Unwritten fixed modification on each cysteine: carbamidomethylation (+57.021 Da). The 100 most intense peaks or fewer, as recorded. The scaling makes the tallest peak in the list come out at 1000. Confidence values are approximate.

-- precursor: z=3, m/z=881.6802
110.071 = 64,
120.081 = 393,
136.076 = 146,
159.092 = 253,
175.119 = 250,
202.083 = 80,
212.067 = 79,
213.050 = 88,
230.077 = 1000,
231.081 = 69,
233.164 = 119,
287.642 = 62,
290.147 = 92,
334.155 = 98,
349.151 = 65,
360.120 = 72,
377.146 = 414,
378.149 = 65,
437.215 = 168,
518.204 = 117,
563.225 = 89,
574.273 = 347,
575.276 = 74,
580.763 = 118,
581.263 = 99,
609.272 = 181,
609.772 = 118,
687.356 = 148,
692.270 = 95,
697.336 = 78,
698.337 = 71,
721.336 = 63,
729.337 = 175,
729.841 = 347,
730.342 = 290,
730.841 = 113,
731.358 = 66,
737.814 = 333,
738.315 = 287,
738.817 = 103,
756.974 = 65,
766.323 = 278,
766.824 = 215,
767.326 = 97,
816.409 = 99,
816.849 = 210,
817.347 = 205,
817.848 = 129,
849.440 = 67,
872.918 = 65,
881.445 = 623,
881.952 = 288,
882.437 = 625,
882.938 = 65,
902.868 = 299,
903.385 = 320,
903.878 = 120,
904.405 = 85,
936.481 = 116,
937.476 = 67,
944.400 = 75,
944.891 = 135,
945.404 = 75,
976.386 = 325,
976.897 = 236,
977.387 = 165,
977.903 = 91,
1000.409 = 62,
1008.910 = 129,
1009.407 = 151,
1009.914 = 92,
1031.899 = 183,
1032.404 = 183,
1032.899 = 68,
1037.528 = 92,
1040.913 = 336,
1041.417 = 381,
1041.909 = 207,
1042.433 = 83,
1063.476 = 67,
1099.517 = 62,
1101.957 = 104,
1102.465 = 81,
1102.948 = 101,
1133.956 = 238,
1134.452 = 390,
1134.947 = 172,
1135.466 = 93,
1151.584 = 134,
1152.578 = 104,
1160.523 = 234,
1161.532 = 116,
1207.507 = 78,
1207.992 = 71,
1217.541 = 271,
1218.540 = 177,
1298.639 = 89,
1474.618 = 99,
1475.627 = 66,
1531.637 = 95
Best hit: DNFWEM(ox)GDTGPCGPCSEIHFDR
Reliability: 99%
Modifications: oxidation on M6
Chemical formula: C111H155N31O39S3
Source protein: Alanine--tRNA ligase (aars1, A0A8D3DWP5)
Organism: Scophthalmus maximus
Neutral mass: 2642.019 Da
What each peak is:
b2 230.077
b3 377.146
imm F 120.081
y19²⁺ isotope 1134.452
y18²⁺ isotope 1041.417
y4 574.273
y18²⁺ 1040.913
y12²⁺ 737.814
y17²⁺ 976.386
y16²⁺ 902.868
y12²⁺ isotope 738.315
y13²⁺ 766.323
y10 1217.541
imm W 159.092
y1 175.119
y19²⁺ 1133.956
y17²⁺ isotope 976.897
y9 1160.523
y13²⁺ isotope 766.824
y14²⁺ 816.849
y14²⁺ isotope 817.347
y18-H2O²⁺ 1031.899
y18-H2O²⁺ isotope 1032.404
y10²⁺ 609.272
y10 isotope 1218.540
y19²⁺ 2nd isotope 1134.947
y3 437.215
y18-CH4SO²⁺ isotope 1009.407
y5 687.356
y18-CH4SO²⁺ 1008.910
y14²⁺ 2nd isotope 817.848
y9²⁺ 580.763
y10²⁺ isotope 609.772
y9 isotope 1161.532
y19-CH4SO²⁺ 1101.957
y12²⁺ 2nd isotope 738.817
y9²⁺ isotope 581.263
y6 816.409
y12 1474.618
internal FW 334.155
y13²⁺ 2nd isotope 767.326
y13 1531.637
b5 692.270
y18-CH4SO²⁺ 2nd isotope 1009.914
y2 290.147
b4 563.225
b2-NH3 213.050
y19-CH4SO²⁺ isotope 1102.465
a2 202.083
b2-H2O 212.067
y20²⁺ 1207.507
y4 isotope 575.276
b3-NH3 360.120
b2 isotope 231.081
y18-H2O²⁺ 2nd isotope 1032.899
y8 1063.476
y12 isotope 1475.627
a3 349.151
b3 isotope 378.149
imm H 110.071
y4²⁺ 287.642

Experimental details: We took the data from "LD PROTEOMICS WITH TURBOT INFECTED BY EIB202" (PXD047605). Species of origin: Scophthalmus maximus. Liver homogenised in sucrose buffer, lipid droplets purified by ultracentrifugation and washing, proteins extracted; 4D label-free LC-MS/MS on Q Exactive HF. Recorded for this sample: material: liver lipid droplets; time: 48 hours post-injection; treatment: PBS injection (control). For digestion, trypsin was used. Peptides were fragmented with HCD and the spectra were recorded on Q Exactive HF.